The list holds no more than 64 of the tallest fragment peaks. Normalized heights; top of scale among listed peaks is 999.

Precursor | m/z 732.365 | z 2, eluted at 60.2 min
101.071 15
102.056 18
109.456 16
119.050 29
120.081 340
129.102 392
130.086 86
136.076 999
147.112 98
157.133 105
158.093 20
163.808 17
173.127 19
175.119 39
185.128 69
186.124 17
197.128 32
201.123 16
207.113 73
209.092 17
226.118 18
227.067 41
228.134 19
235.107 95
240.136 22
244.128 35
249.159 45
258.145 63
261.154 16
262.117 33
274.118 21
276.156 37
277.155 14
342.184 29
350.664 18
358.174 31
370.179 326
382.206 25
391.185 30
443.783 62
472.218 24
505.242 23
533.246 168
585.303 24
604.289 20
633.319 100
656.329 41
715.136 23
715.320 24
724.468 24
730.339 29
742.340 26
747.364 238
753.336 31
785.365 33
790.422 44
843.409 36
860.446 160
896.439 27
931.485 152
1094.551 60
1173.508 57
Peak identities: 147.112 y1; 276.156 y2; 391.185 y3; 633.319 y6; 747.364 y7; 860.446 y8; 931.485 y9; 1094.551 y10; 370.179 b3; 533.246 b4; 604.289 b5; 129.102 y1-H2O; 130.086 y1-NH3; 258.145 y2-H2O; 730.339 y7-NH3; 843.409 y8-NH3; 342.184 a3; 157.133 internal-AI-CO; 185.128 internal-AI; 186.124 internal-GK; 207.113 internal-YA-CO; 228.134 internal-IN; 235.107 internal-YA; 244.128 internal-KD; 249.159 internal-LY-CO; 277.155 internal-LY; 358.174 internal-GGKD; 102.056 imm. E; 136.076 imm. Y
Assignment: C(pyrocam)LLYAINGGKDEK (confidence 0.70)

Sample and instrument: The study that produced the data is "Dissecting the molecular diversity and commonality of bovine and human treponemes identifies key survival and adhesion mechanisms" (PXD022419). enzyme=trypsin. The experiment used Q Exactive as its mass spectrometer.